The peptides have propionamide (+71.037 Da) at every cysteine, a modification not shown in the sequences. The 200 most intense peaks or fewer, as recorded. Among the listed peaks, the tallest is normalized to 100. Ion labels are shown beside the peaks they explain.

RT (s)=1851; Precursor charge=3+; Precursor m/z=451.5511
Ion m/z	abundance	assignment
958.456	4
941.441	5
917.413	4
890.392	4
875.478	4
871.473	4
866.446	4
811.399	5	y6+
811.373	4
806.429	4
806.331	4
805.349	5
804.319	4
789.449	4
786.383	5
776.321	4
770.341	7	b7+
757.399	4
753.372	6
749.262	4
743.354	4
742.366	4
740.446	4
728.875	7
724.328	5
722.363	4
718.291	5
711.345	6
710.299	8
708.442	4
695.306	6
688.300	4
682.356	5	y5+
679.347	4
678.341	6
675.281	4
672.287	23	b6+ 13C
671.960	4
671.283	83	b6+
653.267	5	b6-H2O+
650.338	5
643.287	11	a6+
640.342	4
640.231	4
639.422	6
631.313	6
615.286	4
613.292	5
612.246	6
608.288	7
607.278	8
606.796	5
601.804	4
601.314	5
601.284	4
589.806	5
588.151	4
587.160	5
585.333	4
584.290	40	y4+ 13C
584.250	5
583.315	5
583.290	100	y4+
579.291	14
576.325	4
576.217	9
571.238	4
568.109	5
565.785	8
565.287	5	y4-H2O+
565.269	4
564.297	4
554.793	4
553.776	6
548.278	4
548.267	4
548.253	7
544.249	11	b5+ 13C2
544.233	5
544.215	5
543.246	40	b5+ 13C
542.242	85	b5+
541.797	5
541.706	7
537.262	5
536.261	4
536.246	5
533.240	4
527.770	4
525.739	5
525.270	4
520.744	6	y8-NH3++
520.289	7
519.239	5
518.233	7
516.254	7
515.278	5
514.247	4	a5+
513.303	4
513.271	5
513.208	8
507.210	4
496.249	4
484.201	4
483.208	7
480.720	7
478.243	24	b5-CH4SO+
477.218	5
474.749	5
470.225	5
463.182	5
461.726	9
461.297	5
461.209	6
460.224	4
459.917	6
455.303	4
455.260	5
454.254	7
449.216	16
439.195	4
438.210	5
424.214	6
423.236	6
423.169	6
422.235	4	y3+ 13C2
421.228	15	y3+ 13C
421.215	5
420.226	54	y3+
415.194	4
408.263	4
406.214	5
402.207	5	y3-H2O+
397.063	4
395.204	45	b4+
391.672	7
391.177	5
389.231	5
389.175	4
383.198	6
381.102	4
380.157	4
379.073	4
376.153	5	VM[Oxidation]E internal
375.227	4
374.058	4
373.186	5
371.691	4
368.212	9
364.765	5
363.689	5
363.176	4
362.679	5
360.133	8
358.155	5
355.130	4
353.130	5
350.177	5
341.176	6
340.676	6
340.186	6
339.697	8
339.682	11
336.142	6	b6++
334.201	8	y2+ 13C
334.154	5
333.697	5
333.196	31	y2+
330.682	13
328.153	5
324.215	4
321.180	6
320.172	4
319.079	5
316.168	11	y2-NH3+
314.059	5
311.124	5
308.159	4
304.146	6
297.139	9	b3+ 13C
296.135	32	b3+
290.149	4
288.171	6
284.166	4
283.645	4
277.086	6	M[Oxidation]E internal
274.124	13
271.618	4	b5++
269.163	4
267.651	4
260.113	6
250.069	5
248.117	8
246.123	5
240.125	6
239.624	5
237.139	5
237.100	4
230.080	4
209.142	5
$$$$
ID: SAHVM[Oxidation]EVYSWK, secure, 99%
Mods: oxidation on M5
Calculated monoisotopic mass: 1351.6231 Da
Precursor mass error: +6.2 ppm
Explained intensity: 44%
Bond coverage: 7 of 10
Measured neutral mass: 1351.631 Da

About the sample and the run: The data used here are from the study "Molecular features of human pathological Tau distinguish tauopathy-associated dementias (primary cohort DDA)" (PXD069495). Origin (species): Homo sapiens. Sample details: material: cerebral cortex; clinical group: Alzheimer disease; extract: sarkosyl-insoluble fraction. The proteins underwent trypsin digestion. Source instrument: timsTOF Pro.